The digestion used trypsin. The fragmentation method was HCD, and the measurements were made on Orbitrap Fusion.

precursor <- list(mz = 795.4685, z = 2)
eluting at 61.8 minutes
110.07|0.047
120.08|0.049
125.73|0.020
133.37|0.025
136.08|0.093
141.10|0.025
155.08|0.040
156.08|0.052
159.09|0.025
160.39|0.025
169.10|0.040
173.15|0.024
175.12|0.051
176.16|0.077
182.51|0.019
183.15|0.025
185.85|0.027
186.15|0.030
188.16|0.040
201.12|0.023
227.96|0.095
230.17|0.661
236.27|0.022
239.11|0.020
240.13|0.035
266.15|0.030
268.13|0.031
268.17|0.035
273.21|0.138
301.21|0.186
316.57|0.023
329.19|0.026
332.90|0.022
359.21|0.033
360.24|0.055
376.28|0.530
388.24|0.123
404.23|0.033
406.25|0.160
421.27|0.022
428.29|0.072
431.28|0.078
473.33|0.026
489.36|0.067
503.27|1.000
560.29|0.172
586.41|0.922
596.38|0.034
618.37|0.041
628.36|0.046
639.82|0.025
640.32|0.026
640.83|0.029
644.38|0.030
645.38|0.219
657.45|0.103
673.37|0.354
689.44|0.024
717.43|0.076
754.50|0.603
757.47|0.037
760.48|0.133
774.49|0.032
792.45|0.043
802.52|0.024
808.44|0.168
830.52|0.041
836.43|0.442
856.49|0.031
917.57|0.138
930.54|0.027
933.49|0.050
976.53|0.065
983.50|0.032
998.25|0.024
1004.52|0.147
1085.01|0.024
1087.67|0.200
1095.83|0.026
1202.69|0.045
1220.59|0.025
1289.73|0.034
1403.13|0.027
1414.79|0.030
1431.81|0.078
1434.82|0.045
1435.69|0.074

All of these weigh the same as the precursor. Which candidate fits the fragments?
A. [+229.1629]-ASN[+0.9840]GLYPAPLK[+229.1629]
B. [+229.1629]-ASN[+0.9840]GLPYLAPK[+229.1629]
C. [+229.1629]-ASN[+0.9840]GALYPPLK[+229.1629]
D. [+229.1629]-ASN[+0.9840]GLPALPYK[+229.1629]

(A)
Compare the matched b and y ions: 17 for A, 14 for B, 12 for C and 11 for D.

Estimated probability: 0.99
Assignments: imm. Y (136.08); internal PA-CO (141.10); internal PA (169.10); cleaved tag (230.17); internal PAP (266.15); a1 (273.21); b1 (301.21); a2 (360.24); y1 (376.28); b2 (388.24); y2 (489.36); b3 (503.27); b4 (560.29); y3 (586.41); a5 (645.38); y4 (657.45); b5 (673.37); y5 (754.50); a6 (808.44); b6 (836.43); y6 (917.57); b7 (933.49); a8 (976.53); b8 (1004.52); y8 (1087.67); y9 (1202.69); y10 (1289.73)